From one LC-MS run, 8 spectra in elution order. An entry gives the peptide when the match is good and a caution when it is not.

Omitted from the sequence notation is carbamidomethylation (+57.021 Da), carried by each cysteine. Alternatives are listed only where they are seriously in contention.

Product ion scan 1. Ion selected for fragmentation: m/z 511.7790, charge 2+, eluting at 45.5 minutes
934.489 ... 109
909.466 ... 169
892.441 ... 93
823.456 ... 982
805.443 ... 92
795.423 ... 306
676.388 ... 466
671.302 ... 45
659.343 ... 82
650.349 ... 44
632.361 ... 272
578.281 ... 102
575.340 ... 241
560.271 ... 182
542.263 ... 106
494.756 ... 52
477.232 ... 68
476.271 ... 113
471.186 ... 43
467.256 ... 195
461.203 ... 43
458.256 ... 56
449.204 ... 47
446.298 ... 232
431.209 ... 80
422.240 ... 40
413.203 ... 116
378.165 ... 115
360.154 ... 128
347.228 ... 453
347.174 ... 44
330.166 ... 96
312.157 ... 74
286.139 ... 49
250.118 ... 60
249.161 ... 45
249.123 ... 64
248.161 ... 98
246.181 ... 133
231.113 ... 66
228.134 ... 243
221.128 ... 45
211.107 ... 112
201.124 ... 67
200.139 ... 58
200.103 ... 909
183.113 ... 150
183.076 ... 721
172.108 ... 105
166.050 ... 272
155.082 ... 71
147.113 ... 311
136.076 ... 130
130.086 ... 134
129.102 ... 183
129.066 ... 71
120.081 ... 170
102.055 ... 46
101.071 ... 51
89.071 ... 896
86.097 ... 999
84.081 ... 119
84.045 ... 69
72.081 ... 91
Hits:
1. AQFTEVTVK: 0.98
Marked peaks:
934.489 ... 109 y(8)-NH3
909.466 ... 169 n/a
892.441 ... 93 n/a
823.456 ... 982 y(7)
805.443 ... 92 y(7)-H2O
795.423 ... 306 n/a
676.388 ... 466 y(6)
671.302 ... 45 n/a
659.343 ... 82 n/a
650.349 ... 44 n/a
632.361 ... 272 n/a
578.281 ... 102 n/a
575.340 ... 241 y(5)
560.271 ... 182 n/a
542.263 ... 106 n/a
494.756 ... 52 n/a
477.232 ... 68 int. FTEV
476.271 ... 113 n/a
471.186 ... 43 n/a
467.256 ... 195 y(8)-H2O 2+
461.203 ... 43 n/a
458.256 ... 56 n/a
449.204 ... 47 n/a
446.298 ... 232 y(4)
431.209 ... 80 n/a
422.240 ... 40 n/a
413.203 ... 116 n/a
378.165 ... 115 int. FTE
360.154 ... 128 int. FTE-H2O
347.228 ... 453 y(3)
347.174 ... 44 b(3)
330.166 ... 96 int. TEV
312.157 ... 74 int. TEV-H2O
286.139 ... 49 n/a
250.118 ... 60 n/a
249.161 ... 45 n/a
249.123 ... 64 int. FT
248.161 ... 98 n/a
246.181 ... 133 y(2)
231.113 ... 66 int. FT-H2O
228.134 ... 243 n/a
221.128 ... 45 int. FT-CO
211.107 ... 112 n/a
201.124 ... 67 int. VT
200.139 ... 58 n/a
200.103 ... 909 b(2)
183.113 ... 150 int. VT-H2O
183.076 ... 721 b(2)-NH3
172.108 ... 105 a(2)
166.050 ... 272 n/a
155.082 ... 71 n/a
147.113 ... 311 y(1)
136.076 ... 130 n/a
130.086 ... 134 y(1)-NH3
129.102 ... 183 y(1)-H2O
129.066 ... 71 n/a
120.081 ... 170 F immonium
102.055 ... 46 E immonium
101.071 ... 51 Q immonium
89.071 ... 896 n/a
86.097 ... 999 n/a
84.081 ... 119 K-NH3 immonium
84.045 ... 69 E-H2O immonium
72.081 ... 91 V immonium
Likely co-fragmented peptide: INYGVEVTK (2+, m/z 511.78): b(2) 228.134, y(2) 248.161, y(4) 476.271, y(6) 632.361, y(7) 795.423, y(8) 909.466

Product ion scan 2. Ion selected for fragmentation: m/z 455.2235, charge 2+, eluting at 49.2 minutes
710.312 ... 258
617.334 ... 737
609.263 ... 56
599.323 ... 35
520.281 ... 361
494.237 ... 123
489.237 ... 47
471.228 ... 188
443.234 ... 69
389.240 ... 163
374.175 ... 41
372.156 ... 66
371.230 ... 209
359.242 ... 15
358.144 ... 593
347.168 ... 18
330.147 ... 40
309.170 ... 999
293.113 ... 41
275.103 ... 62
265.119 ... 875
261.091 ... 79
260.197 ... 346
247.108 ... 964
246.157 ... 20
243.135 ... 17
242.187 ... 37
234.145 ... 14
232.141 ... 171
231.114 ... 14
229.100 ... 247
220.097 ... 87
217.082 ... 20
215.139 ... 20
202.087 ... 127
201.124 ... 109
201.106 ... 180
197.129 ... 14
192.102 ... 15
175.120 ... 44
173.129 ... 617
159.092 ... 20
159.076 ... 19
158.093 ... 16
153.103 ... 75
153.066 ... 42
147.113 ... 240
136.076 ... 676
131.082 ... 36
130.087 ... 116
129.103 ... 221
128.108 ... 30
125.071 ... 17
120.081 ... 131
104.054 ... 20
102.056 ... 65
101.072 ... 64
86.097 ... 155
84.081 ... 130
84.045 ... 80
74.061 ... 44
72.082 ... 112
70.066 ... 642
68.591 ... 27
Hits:
1. EYPMELK: 0.95
Marked peaks:
710.312 ... 258 n/a
617.334 ... 737 y(5)
609.263 ... 56 n/a
599.323 ... 35 y(5)-H2O
520.281 ... 361 y(4)
494.237 ... 123 n/a
489.237 ... 47 n/a
471.228 ... 188 int. PMEL
443.234 ... 69 n/a
389.240 ... 163 y(3)
374.175 ... 41 int. MEL
372.156 ... 66 b(3)-H2O
371.230 ... 209 y(3)-H2O
359.242 ... 15 n/a
358.144 ... 593 int. PME
347.168 ... 18 n/a
330.147 ... 40 n/a
309.170 ... 999 y(5) 2+
293.113 ... 41 b(2)
275.103 ... 62 b(2)-H2O
265.119 ... 875 a(2)
261.091 ... 79 int. ME
260.197 ... 346 y(2)
247.108 ... 964 n/a
246.157 ... 20 n/a
243.135 ... 17 int. EL
242.187 ... 37 y(2)-H2O
234.145 ... 14 n/a
232.141 ... 171 n/a
231.114 ... 14 n/a
229.100 ... 247 int. PM
220.097 ... 87 n/a
217.082 ... 20 n/a
215.139 ... 20 int. EL-CO
202.087 ... 127 n/a
201.124 ... 109 n/a
201.106 ... 180 int. PM-CO
197.129 ... 14 n/a
192.102 ... 15 n/a
175.120 ... 44 n/a
173.129 ... 617 n/a
159.092 ... 20 n/a
159.076 ... 19 n/a
158.093 ... 16 n/a
153.103 ... 75 n/a
153.066 ... 42 n/a
147.113 ... 240 y(1)
136.076 ... 676 Y immonium
131.082 ... 36 n/a
130.087 ... 116 y(1)-NH3
129.103 ... 221 y(1)-H2O
128.108 ... 30 n/a
125.071 ... 17 n/a
120.081 ... 131 n/a
104.054 ... 20 M immonium
102.056 ... 65 a(1)
101.072 ... 64 n/a
86.097 ... 155 L/I immonium
84.081 ... 130 K-NH3 immonium
84.045 ... 80 E-H2O immonium
74.061 ... 44 n/a
72.082 ... 112 n/a
70.066 ... 642 P immonium
68.591 ... 27 n/a

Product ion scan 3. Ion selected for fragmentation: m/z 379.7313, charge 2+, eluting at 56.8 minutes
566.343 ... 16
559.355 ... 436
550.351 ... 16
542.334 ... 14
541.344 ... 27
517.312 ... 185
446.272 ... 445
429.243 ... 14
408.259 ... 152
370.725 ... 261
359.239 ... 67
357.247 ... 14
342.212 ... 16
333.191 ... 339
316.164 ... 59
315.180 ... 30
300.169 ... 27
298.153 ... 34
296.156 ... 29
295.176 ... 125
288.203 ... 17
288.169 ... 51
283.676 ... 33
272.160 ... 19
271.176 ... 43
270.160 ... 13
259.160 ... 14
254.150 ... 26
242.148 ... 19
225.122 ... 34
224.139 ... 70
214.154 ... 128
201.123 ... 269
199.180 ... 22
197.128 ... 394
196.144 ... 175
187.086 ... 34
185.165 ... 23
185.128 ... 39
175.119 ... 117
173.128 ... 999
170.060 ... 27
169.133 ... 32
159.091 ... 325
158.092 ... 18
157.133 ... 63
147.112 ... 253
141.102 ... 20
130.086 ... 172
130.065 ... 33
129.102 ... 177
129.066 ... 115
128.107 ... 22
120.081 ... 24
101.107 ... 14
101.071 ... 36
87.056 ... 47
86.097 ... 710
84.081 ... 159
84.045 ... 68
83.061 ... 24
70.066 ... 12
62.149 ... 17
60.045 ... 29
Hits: unidentified

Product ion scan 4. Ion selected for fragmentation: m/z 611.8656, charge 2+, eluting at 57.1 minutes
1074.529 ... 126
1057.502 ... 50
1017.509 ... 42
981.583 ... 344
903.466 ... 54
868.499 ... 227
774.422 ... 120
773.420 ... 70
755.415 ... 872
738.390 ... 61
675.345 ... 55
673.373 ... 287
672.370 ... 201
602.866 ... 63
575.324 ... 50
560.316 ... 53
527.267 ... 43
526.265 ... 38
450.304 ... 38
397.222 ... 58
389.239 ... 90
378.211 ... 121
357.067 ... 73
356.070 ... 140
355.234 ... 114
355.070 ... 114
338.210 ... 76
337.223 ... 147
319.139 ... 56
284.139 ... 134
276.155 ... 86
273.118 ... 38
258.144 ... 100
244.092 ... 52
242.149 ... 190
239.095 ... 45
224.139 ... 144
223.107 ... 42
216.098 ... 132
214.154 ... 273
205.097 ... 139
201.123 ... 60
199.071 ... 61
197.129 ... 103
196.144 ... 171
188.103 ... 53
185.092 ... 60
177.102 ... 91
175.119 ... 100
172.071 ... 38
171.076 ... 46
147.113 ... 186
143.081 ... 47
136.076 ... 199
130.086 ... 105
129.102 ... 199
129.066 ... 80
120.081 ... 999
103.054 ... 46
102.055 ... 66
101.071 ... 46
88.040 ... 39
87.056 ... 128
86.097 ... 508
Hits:
1. QIIIPNQLQR: 0.80
Marked peaks:
1074.529 ... 126 n/a
1057.502 ... 50 n/a
1017.509 ... 42 n/a
981.583 ... 344 y(8)
903.466 ... 54 n/a
868.499 ... 227 y(7)
774.422 ... 120 n/a
773.420 ... 70 n/a
755.415 ... 872 y(6)
738.390 ... 61 y(6)-NH3
675.345 ... 55 n/a
673.373 ... 287 n/a
672.370 ... 201 n/a
602.866 ... 63 prec-H2O 2+
575.324 ... 50 n/a
560.316 ... 53 n/a
527.267 ... 43 n/a
526.265 ... 38 n/a
450.304 ... 38 b(4)-H2O
397.222 ... 58 n/a
389.239 ... 90 n/a
378.211 ... 121 y(6) 2+
357.067 ... 73 n/a
356.070 ... 140 n/a
355.234 ... 114 b(3)
355.070 ... 114 n/a
338.210 ... 76 b(3)-NH3
337.223 ... 147 b(3)-H2O
319.139 ... 56 n/a
284.139 ... 134 n/a
276.155 ... 86 n/a
273.118 ... 38 n/a
258.144 ... 100 n/a
244.092 ... 52 n/a
242.149 ... 190 b(2)
239.095 ... 45 n/a
224.139 ... 144 b(2)-H2O
223.107 ... 42 n/a
216.098 ... 132 n/a
214.154 ... 273 a(2)
205.097 ... 139 n/a
201.123 ... 60 n/a
199.071 ... 61 n/a
197.129 ... 103 n/a
196.144 ... 171 n/a
188.103 ... 53 n/a
185.092 ... 60 n/a
177.102 ... 91 n/a
175.119 ... 100 y(1)
172.071 ... 38 n/a
171.076 ... 46 n/a
147.113 ... 186 n/a
143.081 ... 47 n/a
136.076 ... 199 n/a
130.086 ... 105 n/a
129.102 ... 199 n/a
129.066 ... 80 n/a
120.081 ... 999 n/a
103.054 ... 46 n/a
102.055 ... 66 n/a
101.071 ... 46 a(1)
88.040 ... 39 n/a
87.056 ... 128 N immonium
86.097 ... 508 L/I immonium
Likely co-fragmented peptide: FGNETPWIEK (2+, m/z 610.80): y(1) 147.113, b(2) 205.097, y(2) 276.155, b(3) 319.139, y(3) 389.239, y(5) 672.370, y(6) 773.420

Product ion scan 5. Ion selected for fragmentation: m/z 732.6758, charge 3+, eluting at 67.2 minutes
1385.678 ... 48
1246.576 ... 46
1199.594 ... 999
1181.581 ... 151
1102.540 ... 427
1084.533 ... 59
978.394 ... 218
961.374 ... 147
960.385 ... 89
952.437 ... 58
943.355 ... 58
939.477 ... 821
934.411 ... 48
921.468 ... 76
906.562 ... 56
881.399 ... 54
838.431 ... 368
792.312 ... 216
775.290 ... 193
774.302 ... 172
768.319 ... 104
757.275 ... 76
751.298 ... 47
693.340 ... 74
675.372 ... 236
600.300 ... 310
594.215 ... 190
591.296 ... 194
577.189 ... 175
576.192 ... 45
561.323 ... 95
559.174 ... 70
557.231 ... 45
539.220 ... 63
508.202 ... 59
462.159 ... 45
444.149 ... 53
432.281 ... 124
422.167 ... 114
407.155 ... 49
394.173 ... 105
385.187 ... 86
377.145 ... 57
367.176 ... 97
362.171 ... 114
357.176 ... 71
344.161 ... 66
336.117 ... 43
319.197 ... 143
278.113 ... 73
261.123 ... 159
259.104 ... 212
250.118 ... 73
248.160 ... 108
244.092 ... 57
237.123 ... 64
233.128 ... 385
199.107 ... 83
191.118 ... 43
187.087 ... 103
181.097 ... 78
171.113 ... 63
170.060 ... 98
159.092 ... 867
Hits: unidentified

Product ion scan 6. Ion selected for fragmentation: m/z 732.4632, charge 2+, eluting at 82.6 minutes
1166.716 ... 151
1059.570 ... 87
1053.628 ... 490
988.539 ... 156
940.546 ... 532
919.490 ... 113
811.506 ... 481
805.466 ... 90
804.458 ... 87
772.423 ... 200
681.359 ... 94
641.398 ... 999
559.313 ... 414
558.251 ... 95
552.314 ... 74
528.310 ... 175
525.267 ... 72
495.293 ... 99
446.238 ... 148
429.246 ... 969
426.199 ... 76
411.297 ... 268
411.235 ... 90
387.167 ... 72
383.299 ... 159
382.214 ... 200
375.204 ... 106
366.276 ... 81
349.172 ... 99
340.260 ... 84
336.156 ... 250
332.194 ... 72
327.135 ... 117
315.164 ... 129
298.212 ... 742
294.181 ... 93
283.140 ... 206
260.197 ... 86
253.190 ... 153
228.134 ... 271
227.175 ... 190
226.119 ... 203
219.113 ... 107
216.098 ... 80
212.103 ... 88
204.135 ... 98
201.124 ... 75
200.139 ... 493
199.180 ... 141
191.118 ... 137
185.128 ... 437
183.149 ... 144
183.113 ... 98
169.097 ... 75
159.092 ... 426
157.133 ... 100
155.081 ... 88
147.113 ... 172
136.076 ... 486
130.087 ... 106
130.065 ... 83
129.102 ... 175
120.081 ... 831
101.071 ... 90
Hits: not identified

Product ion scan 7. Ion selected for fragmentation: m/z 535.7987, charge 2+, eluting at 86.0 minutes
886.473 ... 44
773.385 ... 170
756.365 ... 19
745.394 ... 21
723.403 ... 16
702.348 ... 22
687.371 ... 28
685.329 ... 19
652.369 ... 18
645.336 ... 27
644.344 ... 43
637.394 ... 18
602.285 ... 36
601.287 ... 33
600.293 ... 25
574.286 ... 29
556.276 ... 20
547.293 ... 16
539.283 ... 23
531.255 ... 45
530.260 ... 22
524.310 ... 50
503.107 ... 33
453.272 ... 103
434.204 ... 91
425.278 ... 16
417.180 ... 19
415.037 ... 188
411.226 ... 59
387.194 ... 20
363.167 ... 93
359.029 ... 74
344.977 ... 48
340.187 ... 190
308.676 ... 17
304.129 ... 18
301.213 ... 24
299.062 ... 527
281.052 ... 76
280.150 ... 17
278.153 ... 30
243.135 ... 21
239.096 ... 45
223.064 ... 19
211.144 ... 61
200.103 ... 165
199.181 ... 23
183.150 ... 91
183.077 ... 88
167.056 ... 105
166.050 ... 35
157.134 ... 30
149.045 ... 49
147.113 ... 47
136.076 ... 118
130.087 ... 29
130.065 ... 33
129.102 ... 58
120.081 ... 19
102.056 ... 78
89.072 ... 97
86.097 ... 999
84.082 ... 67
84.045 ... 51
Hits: no confident match

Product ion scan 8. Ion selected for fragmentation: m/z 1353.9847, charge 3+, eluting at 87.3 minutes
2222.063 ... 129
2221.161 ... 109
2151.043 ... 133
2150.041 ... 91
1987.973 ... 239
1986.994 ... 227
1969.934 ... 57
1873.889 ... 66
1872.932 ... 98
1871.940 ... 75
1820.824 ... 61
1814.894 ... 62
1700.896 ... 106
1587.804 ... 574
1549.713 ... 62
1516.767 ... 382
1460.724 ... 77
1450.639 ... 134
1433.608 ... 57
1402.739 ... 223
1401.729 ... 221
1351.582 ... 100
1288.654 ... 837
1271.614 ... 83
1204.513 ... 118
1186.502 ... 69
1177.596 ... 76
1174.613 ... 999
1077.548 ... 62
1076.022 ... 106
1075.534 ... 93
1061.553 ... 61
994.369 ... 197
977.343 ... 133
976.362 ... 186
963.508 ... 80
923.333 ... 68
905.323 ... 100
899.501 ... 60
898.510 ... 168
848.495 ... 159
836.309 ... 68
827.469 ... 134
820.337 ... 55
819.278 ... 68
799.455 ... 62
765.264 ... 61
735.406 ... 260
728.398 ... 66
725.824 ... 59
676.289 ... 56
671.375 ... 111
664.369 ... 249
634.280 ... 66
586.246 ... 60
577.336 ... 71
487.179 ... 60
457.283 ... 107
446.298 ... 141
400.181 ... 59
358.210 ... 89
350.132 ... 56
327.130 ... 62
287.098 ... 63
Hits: unassigned

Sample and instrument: Derived from Segatella baroniae B14. Prevotella bryantii B14 was grown anaerobically with or without monensin (ethanol vehicle control) and sampled over 72 h for label-free proteomics. The design compares monensin-treated and control cultures across time points, with triplicate cultures. Recorded for this sample: strain: B14; material: cells; medium: M2-B. Protein cleavage by trypsin. Spectra were acquired by HCD fragmentation; the instrument was Q Exactive HF.